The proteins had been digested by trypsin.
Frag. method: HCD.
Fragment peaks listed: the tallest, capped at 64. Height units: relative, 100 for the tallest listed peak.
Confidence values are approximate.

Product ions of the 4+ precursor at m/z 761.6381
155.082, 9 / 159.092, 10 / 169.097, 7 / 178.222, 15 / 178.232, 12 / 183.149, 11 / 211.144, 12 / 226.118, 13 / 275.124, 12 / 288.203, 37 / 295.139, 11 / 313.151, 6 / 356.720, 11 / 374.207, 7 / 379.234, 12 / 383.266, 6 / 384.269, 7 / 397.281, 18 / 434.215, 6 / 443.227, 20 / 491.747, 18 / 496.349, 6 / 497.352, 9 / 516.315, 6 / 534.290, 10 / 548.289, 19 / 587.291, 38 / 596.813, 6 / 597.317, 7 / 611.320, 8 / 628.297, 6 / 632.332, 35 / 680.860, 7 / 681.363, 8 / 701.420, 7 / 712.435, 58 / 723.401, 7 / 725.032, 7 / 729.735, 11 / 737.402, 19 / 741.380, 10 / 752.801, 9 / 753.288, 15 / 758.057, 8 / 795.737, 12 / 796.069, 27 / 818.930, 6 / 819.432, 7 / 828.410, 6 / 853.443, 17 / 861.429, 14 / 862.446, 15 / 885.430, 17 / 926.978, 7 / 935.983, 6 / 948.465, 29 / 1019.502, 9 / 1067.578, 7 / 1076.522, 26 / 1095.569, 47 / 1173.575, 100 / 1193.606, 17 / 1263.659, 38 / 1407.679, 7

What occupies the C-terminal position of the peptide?
The residue is arginine (R).

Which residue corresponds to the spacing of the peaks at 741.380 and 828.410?
Gap: 87.030 | Match: serine (S) | Residue mass: 87.032

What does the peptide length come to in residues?
Residues: 28.

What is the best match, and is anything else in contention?
HHPQQLSGPLPAPLYSFPGASC(+45.99)PVLDLR (firm)

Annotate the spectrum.
1173.58 (y11); 712.44 (y6); 1095.57 (b10); 1263.66 (b12); 587.29 (y11++); 288.20 (y2); 632.33 (b12++); 948.47 (y8); 1076.52 (y10); 737.40 (b14++); 548.29 (b10++); 491.75 (b9++); 885.43 (b8); 853.44 (b16-H2O++); 862.45 (b16++); 861.43 (y7); 226.12 (internal PQ); 379.23 (internal PLPA); 275.12 (b2); 211.14 (internal PL); 356.72 (y6++); 183.15 (internal PL-CO); 741.38 (b6); 1019.50 (y9); 155.08 (internal GP); 681.36 (b13++ iso1); 819.43 (b15++ iso1); 926.98 (b17-H2O++); 680.86 (b13++); 374.21 (internal PLY); 1407.68 (y13); 169.10 (internal PA); 597.32 (b11++ iso1); 1067.58 (a10); 596.81 (b11++); 434.22 (b8-H2O++); 818.93 (b15++); 516.32 (y4); 828.41 (b7); 628.30 (b5); 935.98 (b17++); 313.15 (internal PGAS)

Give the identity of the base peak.
The peak at m/z 1173.575 belongs to y11, i.e. the last 11 residues (PGASCPVLDLR), charge 1+.

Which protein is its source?
Nuclear receptor corepressor 2 (Ncor2, Q9WU42), residues 2105 to 2132.